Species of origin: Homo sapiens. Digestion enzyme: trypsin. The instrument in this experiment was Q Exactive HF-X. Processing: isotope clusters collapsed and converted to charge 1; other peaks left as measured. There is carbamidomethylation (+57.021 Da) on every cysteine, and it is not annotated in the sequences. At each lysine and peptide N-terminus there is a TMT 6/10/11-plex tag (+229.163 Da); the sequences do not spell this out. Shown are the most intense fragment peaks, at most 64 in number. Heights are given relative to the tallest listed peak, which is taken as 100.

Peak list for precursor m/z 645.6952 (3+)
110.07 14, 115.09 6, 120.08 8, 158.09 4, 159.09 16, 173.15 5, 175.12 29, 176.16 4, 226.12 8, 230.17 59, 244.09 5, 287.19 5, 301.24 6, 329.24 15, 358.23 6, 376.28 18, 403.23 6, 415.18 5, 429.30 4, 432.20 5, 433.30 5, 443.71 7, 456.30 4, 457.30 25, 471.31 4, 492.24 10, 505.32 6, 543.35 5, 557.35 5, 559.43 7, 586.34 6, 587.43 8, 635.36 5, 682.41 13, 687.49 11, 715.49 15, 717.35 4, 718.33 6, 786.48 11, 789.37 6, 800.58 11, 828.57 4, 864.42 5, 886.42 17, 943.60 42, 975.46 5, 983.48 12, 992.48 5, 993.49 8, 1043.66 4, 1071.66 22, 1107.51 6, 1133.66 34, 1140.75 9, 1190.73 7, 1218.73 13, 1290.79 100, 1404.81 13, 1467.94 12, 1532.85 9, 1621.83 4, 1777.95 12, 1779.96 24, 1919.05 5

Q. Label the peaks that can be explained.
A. 120.08 (imm. F), 158.09 (y1-17), 175.12 (y1), 230.17 (cleaved tag), 403.23 (y3), 559.43 (a1), 587.43 (b1), 687.49 (a2), 715.49 (b2), 717.35 (y6), 800.58 (a3), 828.57 (b3), 864.42 (y7), 943.60 (b4), 975.46 (y8-17), 992.48 (y8), 1043.66 (a5), 1071.66 (b5), 1107.51 (y9), 1190.73 (a6), 1218.73 (b6), 1532.85 (b9)

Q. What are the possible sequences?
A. KQIDQFANEVER [99%]

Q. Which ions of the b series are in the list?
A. b1, b2, b3, b4, b5, b6 and b9.